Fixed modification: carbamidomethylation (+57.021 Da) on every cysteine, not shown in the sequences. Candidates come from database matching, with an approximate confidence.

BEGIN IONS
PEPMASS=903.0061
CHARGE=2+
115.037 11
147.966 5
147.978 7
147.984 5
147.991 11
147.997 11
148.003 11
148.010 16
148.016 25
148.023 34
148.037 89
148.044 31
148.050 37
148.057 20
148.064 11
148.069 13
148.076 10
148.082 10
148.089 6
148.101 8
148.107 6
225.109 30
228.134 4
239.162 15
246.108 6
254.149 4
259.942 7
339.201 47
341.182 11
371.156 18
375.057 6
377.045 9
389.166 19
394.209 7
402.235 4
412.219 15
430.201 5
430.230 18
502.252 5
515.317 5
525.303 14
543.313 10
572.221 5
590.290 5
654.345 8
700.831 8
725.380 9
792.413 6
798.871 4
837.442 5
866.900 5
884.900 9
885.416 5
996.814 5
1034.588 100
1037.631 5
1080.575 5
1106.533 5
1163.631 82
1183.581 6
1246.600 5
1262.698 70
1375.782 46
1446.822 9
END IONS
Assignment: SGTLALVEPLVASLDPGR[+10.0083], high
Mods: a heavy SILAC label on R18 | Chemical formula: C73[13C]6H135N17[15N]4O26 | Monoisotopic mass: 1803.9970 Da | Mass error: +0.4 ppm | Explained intensity: 43% | Cleavages seen: 9 of 17 | Protein: NAD(+) hydrolase SARM1 (SARM1, Q6SZW1) | Species: Homo sapiens | Neutral mass: 1803.998 Da
Fragment matches: {"339.20": "y3", "654.35": "y6", "725.38": "y7", "1034.59": "y10", "1163.63": "y11", "1262.70": "y12", "1375.78": "y13", "1446.82": "y14", "246.11": "b3", "430.23": "b5", "543.31": "b6", "341.18": "b4-H2O", "412.22": "b5-H2O", "525.30": "b6-H2O", "402.24": "a5", "515.32": "a6"}

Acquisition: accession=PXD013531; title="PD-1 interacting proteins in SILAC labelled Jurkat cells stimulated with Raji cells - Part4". Sample origin: Homo sapiens. Experimental condition: strain: Jurkat T cells with heavy-labelled Raji B cells; material: PD-1-OST affinity-purified complexes from cell lysate; extract: Strep-Tactin affinity purification. The peptides result from digestion with trypsin. The spectra were recorded on Orbitrap Fusion Lumos. Fragments with a clear isotope pattern were recalculated as singly charged ions.